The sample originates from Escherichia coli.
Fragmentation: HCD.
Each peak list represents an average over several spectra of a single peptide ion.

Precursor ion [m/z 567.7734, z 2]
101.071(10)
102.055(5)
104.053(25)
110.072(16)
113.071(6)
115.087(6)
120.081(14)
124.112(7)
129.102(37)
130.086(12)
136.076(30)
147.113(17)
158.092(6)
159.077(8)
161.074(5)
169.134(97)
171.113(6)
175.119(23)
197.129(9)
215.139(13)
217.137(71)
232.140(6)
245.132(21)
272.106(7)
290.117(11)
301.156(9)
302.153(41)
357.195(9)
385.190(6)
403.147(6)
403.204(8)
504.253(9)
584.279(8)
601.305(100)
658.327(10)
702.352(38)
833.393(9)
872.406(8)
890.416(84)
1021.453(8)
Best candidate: LMGMTPTGNGR (near certain, 99%)
Elemental formula: C45H79N15O15S2; Intensity explained: 62%; Backbone bonds with an ion: 9 of 10; Source protein: Metalloprotease TldD (tldD, P0AGG8); Residues: 341-351; Species: Escherichia coli; Order not fixed by the main ion series: G8-N9
What each peak is:
175.12,y1
232.14,y2
403.20,y4
504.25,y5
601.31,y6
301.16,y6++
702.35,y7
833.39,y8
890.42,y9
1021.45,y10
245.13,b2
302.15,b3
158.09,y1-NH3
385.19,y4-H2O
584.28,y6-NH3
872.41,y9-H2O
217.14,a2
159.08,internal-TG
272.11,internal-GMT-H2O
290.12,internal-GMT
104.05,immonium M